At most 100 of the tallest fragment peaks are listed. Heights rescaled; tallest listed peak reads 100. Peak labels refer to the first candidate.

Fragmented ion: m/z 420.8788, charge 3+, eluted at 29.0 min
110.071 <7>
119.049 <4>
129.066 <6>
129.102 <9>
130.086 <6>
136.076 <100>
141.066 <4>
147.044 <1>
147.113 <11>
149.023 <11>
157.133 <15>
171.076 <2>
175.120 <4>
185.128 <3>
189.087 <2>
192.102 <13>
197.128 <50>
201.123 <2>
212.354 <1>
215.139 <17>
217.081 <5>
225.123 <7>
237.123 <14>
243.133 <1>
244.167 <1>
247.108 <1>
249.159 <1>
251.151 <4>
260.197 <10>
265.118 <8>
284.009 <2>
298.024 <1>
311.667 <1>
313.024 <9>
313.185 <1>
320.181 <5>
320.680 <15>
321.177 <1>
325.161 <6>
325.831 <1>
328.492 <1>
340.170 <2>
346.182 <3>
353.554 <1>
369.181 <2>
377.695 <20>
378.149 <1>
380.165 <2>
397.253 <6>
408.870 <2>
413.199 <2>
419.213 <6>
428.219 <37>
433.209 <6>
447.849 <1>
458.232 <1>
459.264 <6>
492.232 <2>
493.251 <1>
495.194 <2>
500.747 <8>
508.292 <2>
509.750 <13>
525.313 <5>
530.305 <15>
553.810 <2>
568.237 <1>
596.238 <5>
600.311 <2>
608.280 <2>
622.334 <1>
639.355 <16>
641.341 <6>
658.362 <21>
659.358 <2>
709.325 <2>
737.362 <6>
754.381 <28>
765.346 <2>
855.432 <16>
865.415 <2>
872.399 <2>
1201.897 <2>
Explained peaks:
147.113: y1 +K
260.197: y2 +L
397.253: y3 +H
525.313: y4 +Q
639.355: y5 +N
320.181: y5++
754.381: y6 +D
377.695: y6++
855.432: y7 +T
428.219: y7++
509.750: y8++ +Y
340.170: y8+++
243.133: b2 +EL
129.102: y1-H2O
130.086: y1-NH3
508.292: y4-NH3
622.334: y5-NH3
311.667: y5-NH3++
737.362: y6-NH3
369.181: y6-NH3++
419.213: y7-H2O++
500.747: y8-H2O++
225.123: b2-H2O
215.139: a2
189.087: internal-TD-CO
217.081: internal-TD
237.123: internal-YT-CO
247.108: internal-YT-H2O
251.151: internal-HL
265.118: internal-YT
380.165: internal-NQH
493.251: internal-NQHL
495.194: internal-DNQH
110.071: imm(H)
136.076: imm(Y)
Sequence: ELYTDNQHLK
How sure: near certain, 99%
Modifications: none
Formula: C55H85N15O19
Calculated monoisotopic mass: 1259.6146 Da
Precursor mass error: -0.0 ppm
Intensity explained: 61%
Source protein: CDK5 regulatory subunit-associated protein 2 (CDK5RAP2, Q96SN8)
Protein positions: 666-675
Species: Homo sapiens
Residues whose order the peaks leave open: E1-L2

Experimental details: Organism: Homo sapiens. Protease for the digest: trypsin. Acquired with HCD fragmentation.